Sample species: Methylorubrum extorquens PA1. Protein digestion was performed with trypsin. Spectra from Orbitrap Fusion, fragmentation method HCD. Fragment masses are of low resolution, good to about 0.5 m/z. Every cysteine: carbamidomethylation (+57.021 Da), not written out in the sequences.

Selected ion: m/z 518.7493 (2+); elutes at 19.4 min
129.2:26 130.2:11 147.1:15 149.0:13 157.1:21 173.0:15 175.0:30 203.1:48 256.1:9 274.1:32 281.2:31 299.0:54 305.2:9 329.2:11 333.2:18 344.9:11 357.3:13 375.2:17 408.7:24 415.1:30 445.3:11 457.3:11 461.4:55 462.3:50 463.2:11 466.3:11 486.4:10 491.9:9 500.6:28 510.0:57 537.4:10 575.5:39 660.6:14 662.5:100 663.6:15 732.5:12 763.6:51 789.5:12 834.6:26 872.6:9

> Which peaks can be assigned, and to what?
{"y3 +ASR": 333.2, "y5 +IE": 575.5, "y6 +S": 662.5, "y7 +T": 763.6, "y8 +A": 834.6, "b2 +SD": 203.1, "b3 +A": 274.1, "b4 +T": 375.2, "y1-18": 157.1, "b3-18": 256.1, "b4-18": 357.3, "y1 or a2": 175.0, "prec-18^2+": 510.0, "y6 isotope": 663.6}

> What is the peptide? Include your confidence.
SDATSIEASR (99%)

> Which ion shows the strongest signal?
The ion at m/z 662.5 is y6, corresponding to the last 6 residues (SIEASR), charge 1+.